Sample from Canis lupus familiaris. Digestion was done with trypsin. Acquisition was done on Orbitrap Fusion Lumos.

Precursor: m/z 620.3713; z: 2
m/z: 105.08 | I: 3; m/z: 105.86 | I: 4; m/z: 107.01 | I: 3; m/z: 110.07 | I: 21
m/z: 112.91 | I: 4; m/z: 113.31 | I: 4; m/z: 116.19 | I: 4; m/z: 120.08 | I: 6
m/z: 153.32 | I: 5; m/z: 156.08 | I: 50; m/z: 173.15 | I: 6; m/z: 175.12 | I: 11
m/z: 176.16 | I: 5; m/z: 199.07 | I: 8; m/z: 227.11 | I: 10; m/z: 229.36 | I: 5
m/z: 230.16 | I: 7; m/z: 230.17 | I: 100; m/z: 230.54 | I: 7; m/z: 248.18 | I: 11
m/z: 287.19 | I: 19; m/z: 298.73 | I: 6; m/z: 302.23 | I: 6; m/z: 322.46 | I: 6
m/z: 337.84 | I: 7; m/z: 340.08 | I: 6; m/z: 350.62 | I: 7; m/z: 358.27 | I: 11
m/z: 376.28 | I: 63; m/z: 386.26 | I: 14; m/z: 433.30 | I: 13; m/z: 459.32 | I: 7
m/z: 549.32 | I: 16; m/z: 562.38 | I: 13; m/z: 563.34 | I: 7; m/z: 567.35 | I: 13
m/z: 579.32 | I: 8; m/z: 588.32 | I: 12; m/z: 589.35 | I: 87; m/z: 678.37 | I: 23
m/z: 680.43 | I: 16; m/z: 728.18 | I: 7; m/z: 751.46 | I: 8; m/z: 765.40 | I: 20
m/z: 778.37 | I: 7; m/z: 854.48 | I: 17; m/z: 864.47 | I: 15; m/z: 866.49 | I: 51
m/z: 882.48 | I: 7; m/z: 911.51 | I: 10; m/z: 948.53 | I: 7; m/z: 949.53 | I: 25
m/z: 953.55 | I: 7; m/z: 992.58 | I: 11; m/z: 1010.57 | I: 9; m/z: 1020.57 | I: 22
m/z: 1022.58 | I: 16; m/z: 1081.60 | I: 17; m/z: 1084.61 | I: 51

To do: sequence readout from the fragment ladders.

Converting the precursor at m/z 620.3713 (2+) to neutral mass gives 1238.728 Da.

We read the y series from the C-terminus, starting from water plus a proton (19.018):
y1 376.28: +357.26 = K(+229.16)
y3 562.38: +186.10 = perhaps S + V (order unknown)
y5 854.48: +292.10 = perhaps E + Y (order unknown)
y6 953.55: +99.07 = V
Delta mass, final y ion to intact peptide (MH+): 286.19 = G with the terminal +229.16

b-ion series, N-terminus onward, starting at 1.007 (a proton):
b1 287.19: +286.18 = G with the terminal +229.16
b2 386.26: +99.07 = V
b3 549.32: +163.06 = Y
b4 678.37: +129.05 = E
b5 765.40: +87.03 = S
b6 864.47: +99.07 = V
Between the last b ion and the whole peptide (MH+ - H2O): 357.25 = K(+229.16)

The peptide that matches is [TMT6plex]-GVYESVK[TMT6plex], with a calculated mass of 1238.728 Da.

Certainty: 99%
Annotated peaks:
whole tag: 230.17
y_1: 376.28
b_4: 678.37
b_5: 765.40
b_1: 287.19
y_5: 854.48
b_3: 549.32
b_6: 864.47
b_2: 386.26
y_3: 562.38
a_2: 358.27
y_6: 953.55